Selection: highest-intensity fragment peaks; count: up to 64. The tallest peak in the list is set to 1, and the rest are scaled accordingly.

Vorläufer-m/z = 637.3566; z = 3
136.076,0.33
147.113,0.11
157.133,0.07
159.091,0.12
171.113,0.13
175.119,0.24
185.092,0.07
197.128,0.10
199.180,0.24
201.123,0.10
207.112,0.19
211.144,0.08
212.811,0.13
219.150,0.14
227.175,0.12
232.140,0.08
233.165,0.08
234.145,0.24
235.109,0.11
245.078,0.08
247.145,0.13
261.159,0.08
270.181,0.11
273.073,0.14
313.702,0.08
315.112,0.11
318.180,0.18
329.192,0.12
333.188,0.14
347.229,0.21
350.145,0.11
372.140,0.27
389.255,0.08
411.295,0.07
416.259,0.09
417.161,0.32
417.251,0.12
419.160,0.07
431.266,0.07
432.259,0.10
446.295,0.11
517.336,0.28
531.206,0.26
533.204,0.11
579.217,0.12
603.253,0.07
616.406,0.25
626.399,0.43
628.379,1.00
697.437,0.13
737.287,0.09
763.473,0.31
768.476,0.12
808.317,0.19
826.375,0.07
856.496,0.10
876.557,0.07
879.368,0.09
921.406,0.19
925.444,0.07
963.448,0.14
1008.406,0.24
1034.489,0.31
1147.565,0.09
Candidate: ILPHDNDTGALFVAVISK (prob. 90%)
Chemical formula: C87H140N22O26
Monoisotopic mass: 1909.0309 Da
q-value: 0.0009
Protein match: SAM-dependent MTase RsmB/NOP-type domain-containing protein (DPMN_175301, A0A9D4IH51)
Peak labels: 147.113 = y1+; 199.180 = a2+; 227.175 = b2+; 234.145 = y2+; 270.181 = VAV internal; 318.180 = FVA internal; 347.229 = y3+; 350.145 = PHD internal; 417.251 = FVAV internal; 431.266 = ALFV internal; 446.295 = y4+; 517.336 = y5+; 579.217 = PHDND internal; 616.406 = y6+; 763.473 = y7+; 876.557 = y8+; 963.448 = b9+; 1034.489 = b10+; 1147.565 = b11+

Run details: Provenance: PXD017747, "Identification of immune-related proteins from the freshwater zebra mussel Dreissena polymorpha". This sample is of Dreissena polymorpha origin. The proteins underwent trypsin digestion. Tandem mass spectra were obtained on Q Exactive HF.